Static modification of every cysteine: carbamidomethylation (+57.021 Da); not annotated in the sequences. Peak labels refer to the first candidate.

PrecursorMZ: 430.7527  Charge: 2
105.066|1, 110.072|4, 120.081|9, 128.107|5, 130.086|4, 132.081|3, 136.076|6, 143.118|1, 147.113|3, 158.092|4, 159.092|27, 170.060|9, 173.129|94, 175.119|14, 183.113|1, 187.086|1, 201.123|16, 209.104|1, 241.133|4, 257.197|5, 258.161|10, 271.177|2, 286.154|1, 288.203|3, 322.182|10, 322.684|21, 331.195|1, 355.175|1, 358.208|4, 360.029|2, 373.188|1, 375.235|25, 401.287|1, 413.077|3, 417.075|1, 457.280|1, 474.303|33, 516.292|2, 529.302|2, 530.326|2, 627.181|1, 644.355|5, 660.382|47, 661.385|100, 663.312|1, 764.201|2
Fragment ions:
* 175.119 = y1+
* 288.203 = y2+
* 375.235 = y3+
* 474.303 = y4+
* 660.382 = y5+
* 201.123 = b2+
* 158.092 = y1-NH3+
* 271.177 = y2-NH3+
* 358.208 = y3-NH3+
* 457.280 = y4-NH3+
* 322.182 = y5-NH3++
* 183.113 = b2-H2O+
* 173.129 = a2+
* 258.161 = int(WV-CO)
* 286.154 = int(WV)
* 355.175 = int(WVS-H2O)
* 373.188 = int(WVS)
* 159.092 = immonium W
Peptide: SIWVSIR (prob. 99%)
Modified residues: none
Explained intensity: 59%
Bond coverage: 5 of 6
From protein: Apolipophorins (apolpp, Q9V496)
Protein positions: 2711-2717
Taxon: Drosophila melanogaster
Residues the ladder does not order: S1-I2

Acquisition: The sample was prepared from Drosophila melanogaster. Enzyme: trypsin. Measured on Q Exactive.